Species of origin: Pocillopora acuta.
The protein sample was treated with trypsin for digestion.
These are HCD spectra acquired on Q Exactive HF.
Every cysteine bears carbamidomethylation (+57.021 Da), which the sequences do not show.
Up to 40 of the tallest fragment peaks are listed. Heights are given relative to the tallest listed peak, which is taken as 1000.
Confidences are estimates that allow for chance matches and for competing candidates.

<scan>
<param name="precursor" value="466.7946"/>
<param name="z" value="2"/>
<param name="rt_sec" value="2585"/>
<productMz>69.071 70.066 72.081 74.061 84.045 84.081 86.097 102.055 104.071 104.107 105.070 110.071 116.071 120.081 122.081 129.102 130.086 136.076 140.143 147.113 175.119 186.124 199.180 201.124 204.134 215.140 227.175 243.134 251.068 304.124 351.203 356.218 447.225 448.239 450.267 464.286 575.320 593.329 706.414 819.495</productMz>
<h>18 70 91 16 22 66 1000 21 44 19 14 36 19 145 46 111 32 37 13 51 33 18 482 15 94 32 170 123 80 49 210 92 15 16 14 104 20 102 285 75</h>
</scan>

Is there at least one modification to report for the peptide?
Modifications to report: none.

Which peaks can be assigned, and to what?
y1 at 147.113 | y2 at 204.134 | y3 at 351.203 | y4 at 464.286 | y5 at 593.329 | y6 at 706.414 | y7 at 819.495 | b2 at 227.175 | y1-H2O at 129.102 | y1-NH3 at 130.086 | y2-H2O at 186.124 | y5-H2O at 575.320 | a2 at 199.180 | int LE-CO at 215.140 | int LE at 243.134 | int LLE at 356.218 | int EIFG at 447.225 | imm E-H2O at 84.045 | imm K-NH3 at 84.081 | imm L/I at 86.097 | imm E at 102.055 | imm F at 120.081

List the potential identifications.
LLLEIFGK
Certainty: 99%

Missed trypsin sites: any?
Zero missed sites.